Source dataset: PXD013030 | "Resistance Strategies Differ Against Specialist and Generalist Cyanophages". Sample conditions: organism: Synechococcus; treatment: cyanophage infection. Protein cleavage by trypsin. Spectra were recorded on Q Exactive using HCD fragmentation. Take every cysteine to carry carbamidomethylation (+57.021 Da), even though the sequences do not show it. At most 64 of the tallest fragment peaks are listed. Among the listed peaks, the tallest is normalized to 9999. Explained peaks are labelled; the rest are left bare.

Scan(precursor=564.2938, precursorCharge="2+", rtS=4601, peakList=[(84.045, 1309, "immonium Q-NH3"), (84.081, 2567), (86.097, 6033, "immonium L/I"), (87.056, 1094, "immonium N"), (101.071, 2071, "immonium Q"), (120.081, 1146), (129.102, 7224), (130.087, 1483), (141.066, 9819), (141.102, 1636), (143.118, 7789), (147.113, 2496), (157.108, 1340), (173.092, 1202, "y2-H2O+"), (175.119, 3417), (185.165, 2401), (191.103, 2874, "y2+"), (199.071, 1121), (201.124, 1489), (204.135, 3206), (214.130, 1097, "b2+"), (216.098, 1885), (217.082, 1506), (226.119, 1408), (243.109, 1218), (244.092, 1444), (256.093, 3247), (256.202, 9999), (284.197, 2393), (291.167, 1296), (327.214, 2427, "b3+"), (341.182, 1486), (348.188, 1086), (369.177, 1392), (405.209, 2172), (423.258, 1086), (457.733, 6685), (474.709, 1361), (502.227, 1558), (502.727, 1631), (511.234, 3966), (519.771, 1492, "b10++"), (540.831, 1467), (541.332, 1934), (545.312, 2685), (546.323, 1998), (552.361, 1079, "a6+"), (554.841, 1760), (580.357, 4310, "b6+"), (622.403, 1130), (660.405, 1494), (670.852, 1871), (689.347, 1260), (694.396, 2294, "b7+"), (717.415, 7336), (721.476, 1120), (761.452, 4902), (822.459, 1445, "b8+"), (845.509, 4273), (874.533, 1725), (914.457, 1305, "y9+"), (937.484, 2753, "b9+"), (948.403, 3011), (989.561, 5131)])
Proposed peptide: GRLPGVNQDTA
ID confidence: 99%
Not ruled out: none
Modified residues: none | Error: -0.0 ppm | Share of listed intensity explained: 19% | Bonds covered: 7 of 10 | Observed mass: 1126.573 Da | Residues whose order the peaks leave open: G1-R2, P4-V6